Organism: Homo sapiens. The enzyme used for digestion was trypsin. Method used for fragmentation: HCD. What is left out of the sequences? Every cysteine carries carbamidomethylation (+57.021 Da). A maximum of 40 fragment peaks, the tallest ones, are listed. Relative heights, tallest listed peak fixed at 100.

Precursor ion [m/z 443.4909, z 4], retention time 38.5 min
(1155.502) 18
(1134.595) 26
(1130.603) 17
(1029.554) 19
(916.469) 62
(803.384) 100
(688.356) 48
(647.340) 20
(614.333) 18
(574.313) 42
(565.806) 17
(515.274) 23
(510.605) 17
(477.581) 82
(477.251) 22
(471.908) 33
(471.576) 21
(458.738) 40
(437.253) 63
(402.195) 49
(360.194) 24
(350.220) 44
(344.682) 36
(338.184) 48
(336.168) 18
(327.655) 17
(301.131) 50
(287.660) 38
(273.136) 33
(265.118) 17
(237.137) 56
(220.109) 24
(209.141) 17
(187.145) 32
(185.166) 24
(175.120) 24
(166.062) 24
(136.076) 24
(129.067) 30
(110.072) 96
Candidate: GAIVHYTILN(deam)NHVYR, probability 0.98
Calculated monoisotopic mass: 1769.9213 Da | Precursor error: +7.4 ppm | Protein: Protein O-glucosyltransferase 3 (POGLUT3, Q7Z4H8) | Position in protein: 191-205 | Organism: Homo sapiens | Precursor neutral mass: 1769.934 Da | Order taken from the database: G1-A2
Annotation:
| m/z | ion |
|---|---|
| 110.072 | immonium H |
| 129.067 | b2+ |
| 136.076 | immonium Y |
| 175.120 | y1+ |
| 209.141 | internal VH-CO |
| 237.137 | internal VH |
| 265.118 | internal YT |
| 273.136 | internal HY-CO |
| 287.660 | y4++ |
| 301.131 | internal HY |
| 336.168 | y5-NH3++ |
| 338.184 | y2+ |
| 344.682 | y5++ |
| 350.220 | internal IVH |
| 402.195 | y6++ |
| 437.253 | y3+ |
| 458.738 | y7++ |
| 477.581 | y11+++ |
| 510.605 | y12+++ |
| 565.806 | y9++ |
| 574.313 | y4+ |
| 647.340 | y10++ |
| 688.356 | y5+ |
| 803.384 | y6+ |
| 916.469 | y7+ |
| 1029.554 | y8+ |
| 1130.603 | y9+ |